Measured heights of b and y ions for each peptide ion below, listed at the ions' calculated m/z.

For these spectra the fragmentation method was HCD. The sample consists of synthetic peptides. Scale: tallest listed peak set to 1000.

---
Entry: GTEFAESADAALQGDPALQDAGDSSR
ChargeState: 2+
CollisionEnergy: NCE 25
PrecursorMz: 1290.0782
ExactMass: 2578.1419
msms:
- [175.12, 70, "y1"]
- [262.15, 50, "y2"]
- [288.12, 30, "b3"]
- [349.18, 120, "y3"]
- [435.19, 30, "b4"]
- [464.21, 40, "y4"]
- [506.22, 90, "b5"]
- [521.23, 160, "y5"]
- [592.27, 200, "y6"]
- [635.27, 110, "b6"]
- [707.30, 290, "y7"]
- [722.30, 50, "b7"]
- [793.34, 80, "b8"]
- [835.35, 280, "y8"]
- [908.36, 120, "b9"]
- [948.44, 170, "y9"]
- [972.95, 20, "y20++"]
- [979.40, 190, "b10"]
- [1019.48, 30, "y10"]
- [1037.47, 30, "y21++"]
- [1050.44, 270, "b11"]
- [1072.99, 40, "y22++"]
- [1116.53, 1000, "y11"]
- [1146.52, 80, "y23++"]
- [1163.52, 210, "b12"]
- [1211.04, 20, "y24++"]
- [1231.55, 150, "y12"]
- [1288.58, 660, "y13"]
- [1291.58, 190, "b13"]
- [1348.60, 50, "b14"]
- [1416.64, 350, "y14"]
- [1463.63, 240, "b15"]
- [1529.72, 310, "y15"]
- [1600.76, 210, "y16"]
- [1631.72, 30, "b17"]
- [1671.79, 100, "y17"]
- [1744.80, 40, "b18"]
- [1786.82, 100, "y18"]
- [1857.86, 60, "y19"]
- [1872.86, 20, "b19"]
- [1944.89, 70, "y20"]
- [1987.89, 20, "b20"]

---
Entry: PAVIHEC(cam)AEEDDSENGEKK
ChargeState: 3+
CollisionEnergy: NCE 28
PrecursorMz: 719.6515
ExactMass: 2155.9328
msms:
- [147.11, 105, "y1"]
- [169.10, 526, "b2"]
- [268.17, 579, "b3"]
- [275.21, 263, "y2"]
- [381.25, 158, "b4"]
- [396.20, 211, "y7++"]
- [404.19, 211, "b7++"]
- [439.71, 211, "b8++"]
- [453.71, 158, "y8++"]
- [461.27, 53, "y4"]
- [504.23, 421, "b9++"]
- [511.23, 105, "y9++"]
- [518.31, 158, "b5"]
- [568.76, 316, "b10++"]
- [575.31, 158, "y5"]
- [575.75, 158, "y10++"]
- [626.27, 263, "b11++"]
- [647.35, 105, "b6"]
- [683.78, 211, "b12++"]
- [704.36, 105, "y6"]
- [727.30, 105, "b13++"]
- [755.80, 105, "y13++"]
- [791.39, 263, "y7"]
- [807.38, 53, "b7"]
- [820.32, 316, "y14++"]
- [878.42, 105, "b8"]
- [888.85, 1000, "y15++"]
- [906.42, 263, "y8"]
- [941.87, 158, "b17++"]
- [945.39, 737, "y16++"]
- [994.93, 631, "y17++"]
- [1007.46, 211, "b9"]
- [1021.44, 368, "y9"]
- [1030.45, 421, "y18++"]
- [1136.50, 53, "b10"]
- [1150.49, 211, "y10"]
- [1279.53, 105, "y11"]
- [1366.56, 53, "b12"]

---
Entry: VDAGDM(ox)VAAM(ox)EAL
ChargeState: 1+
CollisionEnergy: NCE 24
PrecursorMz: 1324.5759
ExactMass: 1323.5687
msms:
- [479.22, 50, "y4"]
- [550.25, 60, "y5"]
- [605.22, 200, "b6"]
- [621.29, 160, "y6"]
- [704.29, 600, "b7"]
- [720.36, 170, "y7"]
- [775.33, 700, "b8"]
- [846.37, 680, "b9"]
- [867.40, 140, "y8"]
- [993.40, 540, "b10"]
- [1039.44, 90, "y10"]
- [1110.48, 170, "y11"]
- [1122.44, 750, "b11"]
- [1193.48, 1000, "b12"]
- [1225.51, 20, "y12"]

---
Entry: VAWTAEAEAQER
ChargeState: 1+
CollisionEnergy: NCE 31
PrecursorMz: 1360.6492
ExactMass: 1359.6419
msms:
- [175.12, 710, "y1"]
- [304.16, 90, "y2"]
- [458.24, 140, "b4"]
- [503.26, 870, "y4"]
- [632.30, 150, "y5"]
- [658.32, 160, "b6"]
- [703.34, 1000, "y6"]
- [729.36, 150, "b7"]
- [832.38, 160, "y7"]
- [858.40, 180, "b8"]
- [903.42, 130, "y8"]
- [929.44, 150, "b9"]
- [1190.54, 120, "y10"]

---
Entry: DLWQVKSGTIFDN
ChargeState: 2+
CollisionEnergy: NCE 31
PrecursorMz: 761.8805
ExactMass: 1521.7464
msms:
- [133.06, 428, "y1"]
- [229.12, 460, "b2"]
- [248.09, 524, "y2"]
- [395.16, 619, "y3"]
- [415.20, 1000, "b3"]
- [543.26, 952, "b4"]
- [642.32, 889, "b5"]
- [881.44, 793, "y8"]
- [980.50, 714, "y9"]
- [1015.52, 317, "b9"]
- [1108.56, 428, "y10"]